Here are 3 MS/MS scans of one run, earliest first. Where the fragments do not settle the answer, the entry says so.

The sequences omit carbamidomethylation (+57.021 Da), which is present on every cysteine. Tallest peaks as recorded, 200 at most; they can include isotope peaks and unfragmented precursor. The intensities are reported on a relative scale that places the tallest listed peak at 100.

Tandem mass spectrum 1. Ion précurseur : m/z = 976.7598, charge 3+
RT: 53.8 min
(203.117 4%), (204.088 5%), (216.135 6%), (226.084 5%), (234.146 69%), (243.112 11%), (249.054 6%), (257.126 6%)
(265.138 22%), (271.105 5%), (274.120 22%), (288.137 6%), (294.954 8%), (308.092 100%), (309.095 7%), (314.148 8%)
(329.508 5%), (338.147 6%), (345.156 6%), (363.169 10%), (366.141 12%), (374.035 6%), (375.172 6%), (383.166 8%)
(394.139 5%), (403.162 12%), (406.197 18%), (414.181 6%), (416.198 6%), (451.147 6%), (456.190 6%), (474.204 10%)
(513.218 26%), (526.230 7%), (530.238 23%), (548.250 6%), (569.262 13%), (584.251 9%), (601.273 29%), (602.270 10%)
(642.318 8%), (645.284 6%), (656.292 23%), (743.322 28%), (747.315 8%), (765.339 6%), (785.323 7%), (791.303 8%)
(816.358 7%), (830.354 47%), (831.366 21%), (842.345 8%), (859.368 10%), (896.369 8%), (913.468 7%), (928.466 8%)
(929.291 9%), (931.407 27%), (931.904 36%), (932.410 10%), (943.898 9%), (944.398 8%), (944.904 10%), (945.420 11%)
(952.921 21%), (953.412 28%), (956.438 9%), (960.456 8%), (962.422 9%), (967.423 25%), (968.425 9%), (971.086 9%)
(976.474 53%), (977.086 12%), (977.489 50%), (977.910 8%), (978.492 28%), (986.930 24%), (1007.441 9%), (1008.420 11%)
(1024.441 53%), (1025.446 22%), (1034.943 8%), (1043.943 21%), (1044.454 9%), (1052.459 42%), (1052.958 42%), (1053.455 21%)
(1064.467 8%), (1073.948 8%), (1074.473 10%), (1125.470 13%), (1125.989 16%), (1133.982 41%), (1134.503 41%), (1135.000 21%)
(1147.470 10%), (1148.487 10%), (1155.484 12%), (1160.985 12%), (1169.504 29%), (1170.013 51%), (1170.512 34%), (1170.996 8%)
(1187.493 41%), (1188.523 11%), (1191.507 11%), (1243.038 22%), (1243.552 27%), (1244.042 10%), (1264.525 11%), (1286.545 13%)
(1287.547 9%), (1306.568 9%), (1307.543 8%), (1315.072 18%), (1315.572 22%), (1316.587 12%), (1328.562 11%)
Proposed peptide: none found

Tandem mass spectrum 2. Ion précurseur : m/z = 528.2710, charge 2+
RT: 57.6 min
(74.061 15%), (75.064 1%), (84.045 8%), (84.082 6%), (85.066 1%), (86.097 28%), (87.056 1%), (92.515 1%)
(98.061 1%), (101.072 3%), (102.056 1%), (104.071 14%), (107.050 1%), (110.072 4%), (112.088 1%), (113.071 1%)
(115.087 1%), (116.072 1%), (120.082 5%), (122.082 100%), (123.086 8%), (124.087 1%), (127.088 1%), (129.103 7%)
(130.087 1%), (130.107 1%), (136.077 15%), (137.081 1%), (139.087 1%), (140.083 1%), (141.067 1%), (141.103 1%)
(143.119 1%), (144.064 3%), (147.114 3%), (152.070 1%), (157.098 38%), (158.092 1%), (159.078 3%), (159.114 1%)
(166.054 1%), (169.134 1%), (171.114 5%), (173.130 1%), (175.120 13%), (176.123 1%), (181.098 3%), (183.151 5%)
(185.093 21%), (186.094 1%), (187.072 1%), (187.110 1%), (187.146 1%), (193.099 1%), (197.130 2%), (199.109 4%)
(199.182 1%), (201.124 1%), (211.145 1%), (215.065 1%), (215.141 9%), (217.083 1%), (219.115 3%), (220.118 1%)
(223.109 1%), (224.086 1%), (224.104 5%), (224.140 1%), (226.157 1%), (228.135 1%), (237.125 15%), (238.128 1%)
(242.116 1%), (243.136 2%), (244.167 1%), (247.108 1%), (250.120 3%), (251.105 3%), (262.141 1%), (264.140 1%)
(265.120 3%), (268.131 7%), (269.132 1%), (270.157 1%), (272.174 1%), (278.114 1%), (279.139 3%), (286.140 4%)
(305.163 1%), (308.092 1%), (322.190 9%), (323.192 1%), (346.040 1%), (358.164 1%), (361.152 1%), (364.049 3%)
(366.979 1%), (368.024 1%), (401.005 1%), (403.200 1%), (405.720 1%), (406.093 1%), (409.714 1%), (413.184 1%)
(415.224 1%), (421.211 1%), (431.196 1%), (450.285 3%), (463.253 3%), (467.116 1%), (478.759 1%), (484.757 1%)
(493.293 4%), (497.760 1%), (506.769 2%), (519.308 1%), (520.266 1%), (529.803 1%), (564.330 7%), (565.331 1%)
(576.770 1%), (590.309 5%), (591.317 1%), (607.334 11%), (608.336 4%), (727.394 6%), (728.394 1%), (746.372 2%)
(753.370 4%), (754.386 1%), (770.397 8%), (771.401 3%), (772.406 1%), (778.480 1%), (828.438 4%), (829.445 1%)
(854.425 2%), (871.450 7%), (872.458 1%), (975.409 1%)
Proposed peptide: SPTYNK[+43.0058]FR, probability 0.90
Precursor error: +7.4 ppm; Intensity explained: 36%
Marked peaks: 74.06 -> imm(T); 75.06 -> imm(T) isotope; 87.06 -> imm(N); 112.09 -> imm(R-NH3); 120.08 -> imm(F); 136.08 -> imm(Y); 137.08 -> imm(Y) isotope; 157.10 -> a2; 158.09 -> y1-NH3; 175.12 -> y1; 176.12 -> y1 isotope; 185.09 -> b2; 268.13 -> b3-H2O; 269.13 -> b3-H2O isotope; 286.14 -> b3; 305.16 -> y2-NH3; 322.19 -> y2; 323.19 -> y2 isotope; 431.20 -> b4-H2O; 484.76 -> y7²⁺; 493.29 -> y3; 590.31 -> y4-NH3; 591.32 -> y4-NH3 isotope; 607.33 -> y4; 608.34 -> y4 isotope; 753.37 -> y5-NH3; 770.40 -> y5; 771.40 -> y5 isotope; 772.41 -> y5 2nd isotope; 854.43 -> y6-NH3; 871.45 -> y6; 872.46 -> y6 isotope

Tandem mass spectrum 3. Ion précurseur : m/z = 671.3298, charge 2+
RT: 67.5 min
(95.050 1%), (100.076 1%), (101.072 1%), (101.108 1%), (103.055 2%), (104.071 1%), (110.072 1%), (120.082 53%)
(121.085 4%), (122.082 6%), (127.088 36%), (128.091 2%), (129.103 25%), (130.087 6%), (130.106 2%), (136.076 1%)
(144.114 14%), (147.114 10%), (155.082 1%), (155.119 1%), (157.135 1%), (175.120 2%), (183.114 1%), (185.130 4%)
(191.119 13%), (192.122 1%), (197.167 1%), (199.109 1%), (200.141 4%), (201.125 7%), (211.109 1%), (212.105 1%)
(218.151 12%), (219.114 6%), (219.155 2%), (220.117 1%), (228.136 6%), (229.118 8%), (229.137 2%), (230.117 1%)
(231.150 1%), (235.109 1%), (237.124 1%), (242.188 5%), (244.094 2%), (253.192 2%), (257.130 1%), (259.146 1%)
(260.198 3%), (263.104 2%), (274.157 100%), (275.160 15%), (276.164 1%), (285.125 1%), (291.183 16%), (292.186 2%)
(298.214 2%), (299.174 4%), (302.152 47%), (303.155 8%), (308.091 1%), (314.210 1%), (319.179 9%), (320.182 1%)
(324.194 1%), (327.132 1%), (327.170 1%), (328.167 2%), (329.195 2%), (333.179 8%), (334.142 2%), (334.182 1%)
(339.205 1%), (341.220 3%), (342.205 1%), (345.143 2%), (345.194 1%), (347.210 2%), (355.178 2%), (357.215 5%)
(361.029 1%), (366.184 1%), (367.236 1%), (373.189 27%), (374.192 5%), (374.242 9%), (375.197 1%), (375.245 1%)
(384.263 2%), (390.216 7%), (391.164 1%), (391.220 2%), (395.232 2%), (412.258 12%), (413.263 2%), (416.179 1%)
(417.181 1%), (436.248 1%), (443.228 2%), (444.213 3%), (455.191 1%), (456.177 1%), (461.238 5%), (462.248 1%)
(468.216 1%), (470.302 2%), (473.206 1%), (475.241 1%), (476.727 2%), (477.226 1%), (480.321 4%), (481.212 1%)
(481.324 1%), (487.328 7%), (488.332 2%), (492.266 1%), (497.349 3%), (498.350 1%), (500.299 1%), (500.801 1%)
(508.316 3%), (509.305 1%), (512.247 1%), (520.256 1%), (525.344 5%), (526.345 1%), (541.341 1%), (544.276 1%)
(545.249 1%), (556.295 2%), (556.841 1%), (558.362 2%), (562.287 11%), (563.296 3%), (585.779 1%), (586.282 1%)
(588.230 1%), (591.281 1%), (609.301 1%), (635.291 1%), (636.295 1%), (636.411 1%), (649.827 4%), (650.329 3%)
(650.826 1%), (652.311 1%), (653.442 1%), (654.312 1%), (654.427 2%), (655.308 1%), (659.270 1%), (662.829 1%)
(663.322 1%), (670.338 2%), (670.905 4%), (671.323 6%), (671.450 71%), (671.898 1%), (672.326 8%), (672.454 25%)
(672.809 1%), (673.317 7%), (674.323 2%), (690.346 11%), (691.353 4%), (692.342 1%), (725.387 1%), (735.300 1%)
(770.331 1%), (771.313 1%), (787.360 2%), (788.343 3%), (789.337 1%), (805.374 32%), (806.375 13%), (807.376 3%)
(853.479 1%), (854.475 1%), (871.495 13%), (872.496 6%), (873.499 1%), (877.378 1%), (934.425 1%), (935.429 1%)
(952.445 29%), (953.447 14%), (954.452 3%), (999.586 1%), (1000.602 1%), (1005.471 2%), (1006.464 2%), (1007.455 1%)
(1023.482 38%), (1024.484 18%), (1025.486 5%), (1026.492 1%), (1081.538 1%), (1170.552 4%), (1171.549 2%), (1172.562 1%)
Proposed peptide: K[+43.0058]FAFDQTQDAK, probability 0.90
Precursor error: +6.7 ppm; Intensity explained: 53%
Marked peaks: 101.07 -> imm(Q); 101.11 -> imm(K); 120.08 -> imm(F); 121.09 -> imm(F) isotope; 129.10 -> y1-H2O; 130.09 -> y1-NH3; 130.11 -> y1-H2O isotope; 144.11 -> a1; 147.11 -> y1; 191.12 -> int. FA-CO; 192.12 -> int. FA-CO isotope; 200.14 -> y2-H2O; 201.13 -> y2-NH3; 212.11 -> int. QT-H2O; 218.15 -> y2; 219.11 -> int. FA; 219.16 -> y2 isotope; 220.12 -> int. FA isotope; 230.12 -> int. QT; 235.11 -> int. FD-CO; 244.09 -> int. DQ; 263.10 -> int. FD; 291.18 -> a2; 292.19 -> a2 isotope; 302.15 -> b2-NH3; 303.16 -> b2-NH3 isotope; 319.18 -> b2; 320.18 -> b2 isotope; 327.13 -> int. DQT-H2O; 333.18 -> y3; 334.14 -> int. AFD; 334.18 -> y3 isotope; 345.14 -> int. DQT; 366.18 -> int. FAF; 373.19 -> b3-NH3; 374.19 -> b3-NH3 isotope; 375.20 -> b3-NH3 2nd isotope; 390.22 -> b3; 391.16 -> int. FDQ; 391.22 -> b3 isotope; 416.18 -> int. TQDA; 443.23 -> y4-H2O; 444.21 -> y4-NH3; 461.24 -> y4; 468.22 -> y8-NH3²⁺; 473.21 -> int. DQTQ; 476.73 -> y8²⁺; 477.23 -> y8²⁺ isotope; 481.21 -> int. FAFD; 512.25 -> y9²⁺; 520.26 -> b4-NH3; 544.28 -> y5-H2O; 562.29 -> y5; 585.78 -> y10²⁺; 586.28 -> y10²⁺ isotope; 635.29 -> b5-NH3; 636.30 -> b5-NH3 isotope; 652.31 -> b5; 673.32 -> y6-NH3; 674.32 -> y6-NH3 isotope; 690.35 -> y6; 691.35 -> y6 isotope; 787.36 -> y7-H2O; 788.34 -> y7-NH3; 805.37 -> y7; 806.38 -> y7 isotope; 807.38 -> y7 2nd isotope; 934.43 -> y8-H2O; 935.43 -> y8-H2O isotope; 952.45 -> y8; 953.45 -> y8 isotope; 954.45 -> y8 2nd isotope; 1005.47 -> y9-H2O; 1006.46 -> y9-NH3; 1023.48 -> y9; 1024.48 -> y9 isotope; 1025.49 -> y9 2nd isotope; 1026.49 -> y9 3rd isotope; 1170.55 -> y10; 1171.55 -> y10 isotope; 1172.56 -> y10 2nd isotope

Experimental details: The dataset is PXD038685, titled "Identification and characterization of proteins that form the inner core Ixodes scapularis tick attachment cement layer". Species listed for the study: Ixodes scapularis and Oryctolagus cuniculus. Conditions of this sample: extract: urea protein extract, trypsin digest. The protease used was trypsin. MS instrument: Q Exactive HF.